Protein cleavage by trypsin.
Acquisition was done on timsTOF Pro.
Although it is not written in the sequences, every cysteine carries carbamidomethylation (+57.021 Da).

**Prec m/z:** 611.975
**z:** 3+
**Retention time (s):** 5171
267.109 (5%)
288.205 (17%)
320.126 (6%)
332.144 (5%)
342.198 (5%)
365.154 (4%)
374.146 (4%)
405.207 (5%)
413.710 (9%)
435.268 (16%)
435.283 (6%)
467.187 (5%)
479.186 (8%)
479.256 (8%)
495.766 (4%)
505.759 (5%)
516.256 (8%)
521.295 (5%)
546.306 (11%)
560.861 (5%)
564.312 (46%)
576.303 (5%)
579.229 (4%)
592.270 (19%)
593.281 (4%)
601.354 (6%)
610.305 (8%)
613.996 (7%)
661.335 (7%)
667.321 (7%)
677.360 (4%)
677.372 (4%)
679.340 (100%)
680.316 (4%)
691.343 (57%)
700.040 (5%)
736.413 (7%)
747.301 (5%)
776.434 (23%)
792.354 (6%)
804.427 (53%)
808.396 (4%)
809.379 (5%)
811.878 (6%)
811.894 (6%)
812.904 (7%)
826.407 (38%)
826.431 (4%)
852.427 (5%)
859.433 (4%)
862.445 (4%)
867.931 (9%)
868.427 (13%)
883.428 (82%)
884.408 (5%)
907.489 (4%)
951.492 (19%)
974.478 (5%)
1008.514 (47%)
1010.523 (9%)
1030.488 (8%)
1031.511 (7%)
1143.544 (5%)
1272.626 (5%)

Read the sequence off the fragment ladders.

The precursor ion (m/z 611.975, charge 3+) has a neutral mass of 1832.903 Da.

y series, C-terminal end first, starting from the mass of water plus a proton (19.018):
y2 288.205: +269.187 = a mass that would fit L/I + R
y3 435.268: +147.063 = F
y4 564.312: +129.044 = E
y5 679.340: +115.028 = D
y6 826.407: +147.067 = F
y7 883.428: +57.021 = G
y8 1030.488: +147.060 = F
How far from the last y ion to MH+? 803.42 = an unassigned stretch

b ions, from the N-terminus, starting at a proton (1.007):
b? 342.198: +341.191 = an unassigned stretch
b? 479.256: +137.058 = H
b? 576.303: +97.047 = P
b? 691.343: +115.040 = D
b? 804.427: +113.084 = L/I
b? 951.492: +147.065 = F
b? 1008.514: +57.022 = G

Sequence with mass gaps: {341.191}HPDLFGFDEF{269.187}. Read L as L or I.

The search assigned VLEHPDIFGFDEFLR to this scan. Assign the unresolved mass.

341.191: VLE, 341.195 by calculation
269.187: LR, 269.185 by calculation
Calculated mass 1832.910 Da; observed 1832.903 Da.

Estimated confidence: 99%
Peaks accounted for:
internal-EH 267.109
y2 288.205
internal-GFD 320.126
b3 342.198
y6(2+) 413.710
y3 435.268
internal-EHPD 479.186
b4 479.256
y4-H2O 546.306
y4 564.312
b5 576.303
y5-H2O 661.335
y5 679.340
b6 691.343
a7 776.434
b7 804.427
y6-H2O 808.396
y6-NH3 809.379
y6 826.407
y14(2+) 867.931
y14(2+) iso1 868.427
y7 883.428
b8 951.492
b9 1008.514
y8 1030.488